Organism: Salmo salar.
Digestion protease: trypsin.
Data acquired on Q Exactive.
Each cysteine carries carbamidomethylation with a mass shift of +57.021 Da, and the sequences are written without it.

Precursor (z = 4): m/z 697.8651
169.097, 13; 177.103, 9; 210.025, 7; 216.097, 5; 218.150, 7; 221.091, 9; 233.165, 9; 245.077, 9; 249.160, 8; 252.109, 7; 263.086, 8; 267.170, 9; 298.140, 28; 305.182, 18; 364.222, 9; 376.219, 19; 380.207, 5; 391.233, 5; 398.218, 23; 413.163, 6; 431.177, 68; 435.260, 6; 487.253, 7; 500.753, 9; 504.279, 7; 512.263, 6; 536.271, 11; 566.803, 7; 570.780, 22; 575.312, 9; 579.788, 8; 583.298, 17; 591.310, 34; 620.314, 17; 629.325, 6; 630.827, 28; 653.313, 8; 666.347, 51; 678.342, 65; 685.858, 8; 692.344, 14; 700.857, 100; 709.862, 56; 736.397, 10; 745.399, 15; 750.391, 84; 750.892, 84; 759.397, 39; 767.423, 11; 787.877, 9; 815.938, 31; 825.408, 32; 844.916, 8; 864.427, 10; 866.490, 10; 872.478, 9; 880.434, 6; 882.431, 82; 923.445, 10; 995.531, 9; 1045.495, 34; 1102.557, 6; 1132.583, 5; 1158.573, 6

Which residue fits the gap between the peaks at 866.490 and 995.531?
The gap is 129.041, which matches glutamate (E), residue mass 129.043.

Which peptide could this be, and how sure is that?
#1 FIHNALAVEHQASVIIYGFSSQASAK (0.99)

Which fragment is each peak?
mz,ion
216.10,int(SQ)
218.15,y2
221.09,int(YG)
233.17,a2
252.11,int(HN)
305.18,y3
376.22,y4
380.21,b3-H2O
398.22,b3
487.25,y5-NH3
504.28,y5
512.26,b4
566.80,b10^2
579.79,y11^2
583.30,b5
591.31,y6
630.83,b11^2
666.35,b12^2
678.34,y7
700.86,b13-H2O^2
709.86,b13^2
750.39,b7-NH3
759.40,b14^2
767.42,b7
815.94,b15^2
825.41,y8
864.43,y9-H2O
866.49,b8
872.48,b16^2
882.43,y9
995.53,b9
1045.50,y10
1132.58,b10
1158.57,y11

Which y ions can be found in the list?
y2, y3, y4, y5, y6, y7, y8, y9, y10 and y11.

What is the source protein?
Apolipoprotein B-100 isoform X1 (apobb.1, A0A1S3M8X5), residues 2672 to 2697 (other genes whose proteins hold it: 1).

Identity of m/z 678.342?
m/z 678.342: y7, the last 7 residues (SSQASAK), charge 1+.